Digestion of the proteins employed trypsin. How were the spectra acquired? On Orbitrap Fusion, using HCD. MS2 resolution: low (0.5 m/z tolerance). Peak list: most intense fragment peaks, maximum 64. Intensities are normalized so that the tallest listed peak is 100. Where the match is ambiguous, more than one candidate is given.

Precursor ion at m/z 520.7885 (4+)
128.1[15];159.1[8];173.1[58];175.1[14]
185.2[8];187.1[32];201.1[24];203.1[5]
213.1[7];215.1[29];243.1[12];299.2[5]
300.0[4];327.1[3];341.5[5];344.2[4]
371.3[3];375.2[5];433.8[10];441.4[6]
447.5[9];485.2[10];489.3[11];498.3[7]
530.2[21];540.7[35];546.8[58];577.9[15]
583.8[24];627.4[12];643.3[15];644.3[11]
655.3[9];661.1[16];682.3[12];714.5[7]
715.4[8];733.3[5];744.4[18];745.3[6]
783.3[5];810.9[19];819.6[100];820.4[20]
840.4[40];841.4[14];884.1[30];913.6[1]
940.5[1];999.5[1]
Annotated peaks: 819.6 is y15^2, 173.1 is a2, 546.8 is y15^3, 884.1 is y16^2, 201.1 is b2, 530.2 is y5, 810.9 is y15-17^2 or y15-18^2, 744.4 is y7, 661.1 is y18^3, 643.3 is y6, 175.1 is y1, 627.4 is y17^3, 489.3 is b9-18^2, 433.8 is y12^3, 714.5 is y13^2, 498.3 is b9^2, 745.3 is y7+i, 441.4 is y8^2, 327.1 is b6^2
Call: VTLEPLERGFGHTLGNALR
Confidence in the match: secure, 99%
Not ruled out: none
Mods: none | Molecular formula: C92H150N28O27 | Precursor mass error: +1.1 ppm | Bond coverage: 12 of 18 | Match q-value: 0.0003 | Neutral mass: 2079.125 Da | Order not fixed by the main ion series: P5-L6, R8-G9, F10-G11, G15-L18